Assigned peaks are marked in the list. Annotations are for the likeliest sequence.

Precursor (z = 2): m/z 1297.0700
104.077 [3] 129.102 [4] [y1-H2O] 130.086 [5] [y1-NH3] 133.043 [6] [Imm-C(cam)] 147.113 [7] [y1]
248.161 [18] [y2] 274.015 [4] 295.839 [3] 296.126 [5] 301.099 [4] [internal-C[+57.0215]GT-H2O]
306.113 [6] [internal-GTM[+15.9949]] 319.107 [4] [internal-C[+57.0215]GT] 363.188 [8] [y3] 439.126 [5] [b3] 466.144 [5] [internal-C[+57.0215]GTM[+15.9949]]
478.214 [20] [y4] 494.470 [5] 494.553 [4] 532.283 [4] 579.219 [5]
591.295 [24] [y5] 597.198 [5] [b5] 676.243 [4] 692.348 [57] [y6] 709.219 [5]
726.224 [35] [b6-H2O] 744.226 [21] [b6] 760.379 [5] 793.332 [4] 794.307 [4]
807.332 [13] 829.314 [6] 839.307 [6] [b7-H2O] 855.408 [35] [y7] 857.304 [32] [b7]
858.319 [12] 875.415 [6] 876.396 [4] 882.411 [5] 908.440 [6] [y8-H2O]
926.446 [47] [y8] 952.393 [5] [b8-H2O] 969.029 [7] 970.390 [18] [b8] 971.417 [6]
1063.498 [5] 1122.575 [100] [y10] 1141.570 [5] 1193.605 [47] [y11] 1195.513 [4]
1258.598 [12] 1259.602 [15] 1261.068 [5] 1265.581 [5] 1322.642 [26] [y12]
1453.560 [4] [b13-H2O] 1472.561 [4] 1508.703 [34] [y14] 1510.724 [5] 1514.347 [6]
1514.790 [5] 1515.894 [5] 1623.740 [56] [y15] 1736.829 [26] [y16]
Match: DYC[+57.0215]GTM[+15.9949]IIDGEEAPVAYTLDDTK, firm
Mods: carbamidomethylation on C3 and oxidation on M6 | Mass error: +0.3 ppm | Bonds covered: 17 of 22 | Protein: Amine oxidase [flavin-containing] B (MAOB, P27338) | Protein positions: 310-332 | Taxon: Homo sapiens

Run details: The sample analysed here came from Homo sapiens. Sample conditions: method: Q Exactive, LC-MS/MS. Cleavage enzyme: trypsin. Fragmented by HCD.